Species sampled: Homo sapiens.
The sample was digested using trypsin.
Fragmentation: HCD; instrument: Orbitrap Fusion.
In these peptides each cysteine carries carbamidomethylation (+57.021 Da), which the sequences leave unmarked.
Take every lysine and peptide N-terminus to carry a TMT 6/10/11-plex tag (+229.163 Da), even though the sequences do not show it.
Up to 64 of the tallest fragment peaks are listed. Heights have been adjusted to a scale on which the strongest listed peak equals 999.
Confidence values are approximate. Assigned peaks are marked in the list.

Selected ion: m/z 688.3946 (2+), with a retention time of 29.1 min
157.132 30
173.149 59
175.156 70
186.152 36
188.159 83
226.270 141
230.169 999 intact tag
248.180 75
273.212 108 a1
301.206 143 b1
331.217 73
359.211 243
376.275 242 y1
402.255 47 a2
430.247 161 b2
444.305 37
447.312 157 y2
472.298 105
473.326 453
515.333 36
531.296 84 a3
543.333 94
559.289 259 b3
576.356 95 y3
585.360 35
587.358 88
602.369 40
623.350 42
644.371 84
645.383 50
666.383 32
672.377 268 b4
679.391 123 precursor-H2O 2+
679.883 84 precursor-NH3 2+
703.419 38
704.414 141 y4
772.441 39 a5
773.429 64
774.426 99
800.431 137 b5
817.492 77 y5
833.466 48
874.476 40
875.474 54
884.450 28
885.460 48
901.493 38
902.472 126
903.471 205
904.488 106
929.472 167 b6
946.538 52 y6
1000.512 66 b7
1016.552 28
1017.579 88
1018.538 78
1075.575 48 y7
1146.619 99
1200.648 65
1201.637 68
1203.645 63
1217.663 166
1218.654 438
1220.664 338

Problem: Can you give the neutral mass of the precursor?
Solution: Using (m/z − 1.00728) × 2, the mass is 1374.775 Da.

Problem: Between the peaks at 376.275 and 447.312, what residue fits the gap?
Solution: With a residue mass of 71.037, alanine (A) matches the gap of 71.037.

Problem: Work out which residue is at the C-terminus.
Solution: Lysine, symbol K.

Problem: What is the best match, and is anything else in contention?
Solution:
* AEELQEAK (99%)

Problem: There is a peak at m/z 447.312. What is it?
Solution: Peak at m/z 447.312, assigned y2: the last 2 residues (AK), charge 1+.

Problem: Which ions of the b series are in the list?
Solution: b1, b2, b3, b4, b5, b6 and b7.

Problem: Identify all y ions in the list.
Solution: y1, y2, y3, y4, y5, y6 and y7.

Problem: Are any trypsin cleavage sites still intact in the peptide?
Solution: No missed sites.